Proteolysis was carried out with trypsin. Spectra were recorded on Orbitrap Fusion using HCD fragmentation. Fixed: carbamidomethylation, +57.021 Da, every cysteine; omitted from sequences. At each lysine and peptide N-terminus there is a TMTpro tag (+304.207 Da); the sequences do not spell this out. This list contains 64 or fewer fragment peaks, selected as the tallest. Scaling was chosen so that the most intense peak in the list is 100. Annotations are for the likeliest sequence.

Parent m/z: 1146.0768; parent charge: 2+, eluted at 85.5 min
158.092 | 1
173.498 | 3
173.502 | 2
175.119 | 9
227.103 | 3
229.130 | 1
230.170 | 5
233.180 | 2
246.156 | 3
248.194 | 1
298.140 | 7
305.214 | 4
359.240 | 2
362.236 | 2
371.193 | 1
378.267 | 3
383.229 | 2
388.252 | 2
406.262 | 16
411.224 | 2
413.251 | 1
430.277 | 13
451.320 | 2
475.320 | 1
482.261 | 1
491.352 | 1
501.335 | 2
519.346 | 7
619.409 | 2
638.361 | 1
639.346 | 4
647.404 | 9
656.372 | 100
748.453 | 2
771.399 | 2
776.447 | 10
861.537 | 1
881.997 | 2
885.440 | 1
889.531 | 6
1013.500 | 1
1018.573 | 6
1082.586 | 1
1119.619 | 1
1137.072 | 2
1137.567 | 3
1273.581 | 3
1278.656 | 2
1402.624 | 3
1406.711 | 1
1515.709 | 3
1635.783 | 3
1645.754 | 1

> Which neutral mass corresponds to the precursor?
First m/z − 1.00728, then × 2: 2290.139 Da.

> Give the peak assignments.
y6 = 656.372 | b1 = 406.262 | y4 = 430.277 | b4 = 776.447 | b3 = 647.404 | y1 = 175.119 | b2 = 519.346 | int(PEA) = 298.140 | b6 = 1018.573 | b5 = 889.531 | cleaved tag = 305.214 | y6-NH3 = 639.346 | y13 = 1515.709 | int(PE) = 227.103 | a1 = 378.267 | precursor-NH3^2 = 1137.567 | y2 = 246.156 | y11 = 1273.581 | y12 = 1402.624 | b11 = 1635.783 | int(PEAI) = 411.224 | y3 = 359.240 | y7 = 771.399 | a3 = 619.409 | precursor-H2O^2 = 1137.072 | b2-H2O = 501.335 | b8 = 1278.656 | a4 = 748.453 | a2 = 491.352 | y9 = 1013.500 | y1-NH3 = 158.092 | int(PEAIA) = 482.261 | y6-H2O = 638.361 | a5 = 861.537 | y2-NH3 = 229.130 | y8 = 885.440 | int(LQE) = 371.193 | y4-NH3 = 413.251 | b9 = 1406.711

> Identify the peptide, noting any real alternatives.
TLQELEEMQNDPEAIAR [confident, 99%]

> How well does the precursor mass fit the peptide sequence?
The calculated m/z is 1146.0791, so the error is -2.0 ppm.